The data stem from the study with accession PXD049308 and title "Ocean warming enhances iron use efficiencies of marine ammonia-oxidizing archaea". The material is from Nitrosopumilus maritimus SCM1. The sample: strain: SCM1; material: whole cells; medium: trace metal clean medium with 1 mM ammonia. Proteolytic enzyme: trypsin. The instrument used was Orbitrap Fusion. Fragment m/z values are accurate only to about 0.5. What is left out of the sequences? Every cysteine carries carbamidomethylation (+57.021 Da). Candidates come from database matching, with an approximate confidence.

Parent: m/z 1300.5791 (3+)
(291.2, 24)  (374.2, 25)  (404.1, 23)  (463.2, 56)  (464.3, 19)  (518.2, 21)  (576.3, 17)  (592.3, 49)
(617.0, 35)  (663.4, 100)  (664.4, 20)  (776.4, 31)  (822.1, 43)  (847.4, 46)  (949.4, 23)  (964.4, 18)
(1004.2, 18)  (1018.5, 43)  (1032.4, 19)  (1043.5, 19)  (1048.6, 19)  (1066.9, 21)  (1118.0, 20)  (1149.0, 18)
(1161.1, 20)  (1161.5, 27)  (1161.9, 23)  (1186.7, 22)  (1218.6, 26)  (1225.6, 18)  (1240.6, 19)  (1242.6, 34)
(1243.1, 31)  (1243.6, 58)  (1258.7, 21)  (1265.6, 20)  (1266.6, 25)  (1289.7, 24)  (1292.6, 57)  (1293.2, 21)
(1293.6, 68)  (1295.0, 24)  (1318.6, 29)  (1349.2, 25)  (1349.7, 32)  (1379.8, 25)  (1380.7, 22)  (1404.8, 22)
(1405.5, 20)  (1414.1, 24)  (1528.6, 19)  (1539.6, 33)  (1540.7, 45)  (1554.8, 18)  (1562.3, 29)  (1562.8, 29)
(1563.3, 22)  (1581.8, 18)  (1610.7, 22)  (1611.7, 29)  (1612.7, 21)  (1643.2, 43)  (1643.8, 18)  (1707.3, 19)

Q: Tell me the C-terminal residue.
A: It is lysine (K).

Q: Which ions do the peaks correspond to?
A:
y3: 291.2
y5: 463.2
y6: 592.3
y7: 663.4
y8: 776.4
y9: 847.4
y11: 1018.5
y13: 1265.6
y15: 1539.6
y16: 1610.7
y23(2+): 1161.1
y24(2+): 1242.6
y25(2+): 1292.6
y30(2+): 1562.3
b3: 374.2
b18(2+): 1032.4
y5 iso1: 464.3
y7 iso1: 664.4

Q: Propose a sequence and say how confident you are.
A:
  VNCNECGELQIVYSHASTQVACNSCGNAIAEATGSK (very strong, 99%)

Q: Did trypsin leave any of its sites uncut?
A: No missed cleavages.